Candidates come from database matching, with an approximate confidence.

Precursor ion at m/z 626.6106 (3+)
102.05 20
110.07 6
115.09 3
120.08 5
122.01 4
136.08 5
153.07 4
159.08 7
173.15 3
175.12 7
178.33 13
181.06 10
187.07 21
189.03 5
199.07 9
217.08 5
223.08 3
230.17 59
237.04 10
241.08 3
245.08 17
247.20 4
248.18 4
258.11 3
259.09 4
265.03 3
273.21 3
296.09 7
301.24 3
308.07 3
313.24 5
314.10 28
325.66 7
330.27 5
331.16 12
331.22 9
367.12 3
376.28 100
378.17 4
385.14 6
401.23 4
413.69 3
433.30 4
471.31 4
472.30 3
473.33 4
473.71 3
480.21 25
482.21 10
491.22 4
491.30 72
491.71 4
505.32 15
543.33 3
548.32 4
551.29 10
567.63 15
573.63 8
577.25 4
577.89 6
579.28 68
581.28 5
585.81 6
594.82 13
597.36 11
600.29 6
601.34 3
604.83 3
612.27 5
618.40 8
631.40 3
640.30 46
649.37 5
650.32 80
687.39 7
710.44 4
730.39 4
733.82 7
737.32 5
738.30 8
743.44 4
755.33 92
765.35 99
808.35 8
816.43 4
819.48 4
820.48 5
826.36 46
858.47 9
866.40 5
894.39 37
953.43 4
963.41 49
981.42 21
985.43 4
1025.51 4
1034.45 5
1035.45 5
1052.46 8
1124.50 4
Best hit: [+229.1629]-TC[+45.9877]VADESAAN[+0.9840]C[+45.9877]DK[+229.1629] (99%)
Modified residues: a TMT 6/10/11-plex tag on the N-terminus, methylthio (MMTS) blocking on C2, deamidation on N10, methylthio (MMTS) blocking on C11 and a TMT 6/10/11-plex tag on K13
Theoretical neutral mass: 1876.8081 Da
Explained intensity: 71%
Cleavages seen: 12 of 12
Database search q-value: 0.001
Protein match: Albumin (Alb, P07724)
Position in protein: 76-88
Organism: Mus musculus
Measured neutral mass: 1876.810 Da
Peak labels: 376.28 y1 | 765.35 b5 | 755.33 y4 | 650.32 b4 | 491.30 y2 | 579.28 b3 | 230.17 cleaved tag | 963.41 b7-H2O | 640.30 y3 | 826.36 y5 | 894.39 b6 | 480.21 b2 | 981.42 b7 | 187.07 internal AD | 102.05 E immonium | 245.08 internal DE | 237.04 internal N[+0.9840]C[+45.9877]-CO | 551.29 a3 | 199.07 internal ES-H2O | 331.22 b1 | 1052.46 b8 | 738.30 y4-NH3 | 808.35 y5-H2O | 159.08 internal SA | 737.32 y4-H2O | 866.40 a6 | 217.08 internal ES | 1035.45 b8-H2O M+1 | 1034.45 b8-H2O | 953.43 a7 | 378.17 y4^2+ | 413.69 y5^2+ | 265.03 internal N[+0.9840]C[+45.9877] | 258.11 internal AAN[+0.9840]

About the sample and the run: Sample source (organism): Mus musculus. The digesting enzyme was trypsin. Data acquired on Orbitrap Fusion Lumos.